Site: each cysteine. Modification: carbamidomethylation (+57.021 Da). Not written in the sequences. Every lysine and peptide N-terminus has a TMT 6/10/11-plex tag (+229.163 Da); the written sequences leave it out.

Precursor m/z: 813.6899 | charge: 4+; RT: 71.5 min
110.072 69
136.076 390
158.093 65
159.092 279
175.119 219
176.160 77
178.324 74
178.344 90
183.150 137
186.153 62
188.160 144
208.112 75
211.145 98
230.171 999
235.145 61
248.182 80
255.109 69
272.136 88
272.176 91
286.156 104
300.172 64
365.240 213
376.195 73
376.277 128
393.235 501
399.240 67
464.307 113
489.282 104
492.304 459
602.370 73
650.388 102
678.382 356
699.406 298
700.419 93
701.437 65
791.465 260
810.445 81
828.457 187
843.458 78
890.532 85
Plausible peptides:
* YVWLVYEQDRPLKCDEPILSNR, probability 99%
Error: +2.8 ppm
Bond coverage: 11 of 21
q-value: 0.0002
Protein match: Phosphatidylethanolamine-binding protein 1 (PEBP1, P30086)
Protein positions: 120-141
Explained peaks:
110.072 69 unassigned
136.076 390 immonium Y
158.093 65 y(1)-NH3
159.092 279 immonium W
175.119 219 y(1)
176.160 77 unassigned
178.324 74 unassigned
178.344 90 unassigned
183.150 137 PL-CO internal
186.153 62 unassigned
188.160 144 unassigned
208.112 75 unassigned
211.145 98 PL internal
230.171 999 whole tag
235.145 61 unassigned
248.182 80 unassigned
255.109 69 unassigned
272.136 88 y(2)-NH3
272.176 91 WL-CO internal
286.156 104 VW internal
300.172 64 WL internal
365.240 213 a(1)
376.195 73 y(3)
376.277 128 unassigned
393.235 501 b(1)
399.240 67 VWL internal
464.307 113 a(2)
489.282 104 y(4)
492.304 459 b(2)
602.370 73 y(5)
650.388 102 a(3)
678.382 356 b(3)
699.406 298 y(6)
700.419 93 unassigned
701.437 65 unassigned
791.465 260 b(4)
810.445 81 y(7)-H2O
828.457 187 y(7)
843.458 78 PLKCD internal
890.532 85 b(5)

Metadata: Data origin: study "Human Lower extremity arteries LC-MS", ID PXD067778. The sample comes from Homo sapiens. Experimental condition: material: lower extremity artery. Proteins were subjected to digestion with trypsin. Measured on TripleTOF 5600 (HCD).